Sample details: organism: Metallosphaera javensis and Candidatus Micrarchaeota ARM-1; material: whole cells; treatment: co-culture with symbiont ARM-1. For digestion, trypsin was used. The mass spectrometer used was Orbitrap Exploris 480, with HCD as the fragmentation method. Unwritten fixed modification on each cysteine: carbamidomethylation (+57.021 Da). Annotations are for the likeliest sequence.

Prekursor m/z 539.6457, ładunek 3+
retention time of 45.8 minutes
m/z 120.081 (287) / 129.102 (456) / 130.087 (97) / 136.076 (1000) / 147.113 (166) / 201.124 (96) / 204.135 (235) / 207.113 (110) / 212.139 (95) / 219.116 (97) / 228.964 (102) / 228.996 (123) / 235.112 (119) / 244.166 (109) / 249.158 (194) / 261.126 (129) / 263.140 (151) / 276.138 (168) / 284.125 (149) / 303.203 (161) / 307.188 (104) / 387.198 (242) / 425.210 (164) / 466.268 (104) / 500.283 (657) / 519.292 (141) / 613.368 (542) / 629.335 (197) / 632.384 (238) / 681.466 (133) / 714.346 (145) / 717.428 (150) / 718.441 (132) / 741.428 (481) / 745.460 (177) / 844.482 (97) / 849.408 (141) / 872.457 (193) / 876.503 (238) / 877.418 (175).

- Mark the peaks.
  y1+ (147.113), y2+ (244.166), y4+ (519.292), y5+ (632.384), y6+ (745.460), y7+ (876.503), b3+ (387.198), b4+ (500.283), b5+ (613.368), b5++ (307.188), b6+ (741.428), b7+ (872.457), y1-H2O+ (129.102), y1-NH3+ (130.087), y6-CH4SO+ (681.466)

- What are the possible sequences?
  RTEILQMLLM(+15.99)KPK
Confidence in the match: near certain
Next best: n/a

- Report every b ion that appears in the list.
  b3, b4, b5, b6 and b7.

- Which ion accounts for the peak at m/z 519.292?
  Ion: y4+. m/z: 519.292. Corresponds to the last 4 residues (MKPK), charge 1+.

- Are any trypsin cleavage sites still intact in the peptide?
  1 skipped, after R1.